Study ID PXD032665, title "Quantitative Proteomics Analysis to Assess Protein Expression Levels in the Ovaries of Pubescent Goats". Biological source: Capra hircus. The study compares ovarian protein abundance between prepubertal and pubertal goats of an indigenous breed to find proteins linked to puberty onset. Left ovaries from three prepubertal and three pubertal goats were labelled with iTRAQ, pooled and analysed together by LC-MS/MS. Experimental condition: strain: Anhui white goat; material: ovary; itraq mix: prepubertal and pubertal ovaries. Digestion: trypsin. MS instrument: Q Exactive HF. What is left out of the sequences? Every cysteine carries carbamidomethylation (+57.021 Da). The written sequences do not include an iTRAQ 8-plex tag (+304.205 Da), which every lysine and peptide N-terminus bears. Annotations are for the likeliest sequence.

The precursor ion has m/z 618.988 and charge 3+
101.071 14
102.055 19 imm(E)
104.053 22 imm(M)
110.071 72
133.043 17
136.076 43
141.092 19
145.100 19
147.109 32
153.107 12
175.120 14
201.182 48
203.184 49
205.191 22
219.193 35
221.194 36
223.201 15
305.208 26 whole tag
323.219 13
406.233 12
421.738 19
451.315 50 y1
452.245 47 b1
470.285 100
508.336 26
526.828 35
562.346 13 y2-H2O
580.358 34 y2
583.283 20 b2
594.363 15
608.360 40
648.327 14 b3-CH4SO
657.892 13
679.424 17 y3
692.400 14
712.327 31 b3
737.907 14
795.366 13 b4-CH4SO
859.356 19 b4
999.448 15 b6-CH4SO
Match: M[Oxidation]MEM[Oxidation]FGLVEK
Est. probability: 0.95
Modifications: oxidation on M1 and oxidation on M4
Formula: C67[13C]14H135N17[15N]2O23S3
Calculated mass: 1853.9551 Da
Intensity explained: 31%
Cleavages seen: 7 of 9
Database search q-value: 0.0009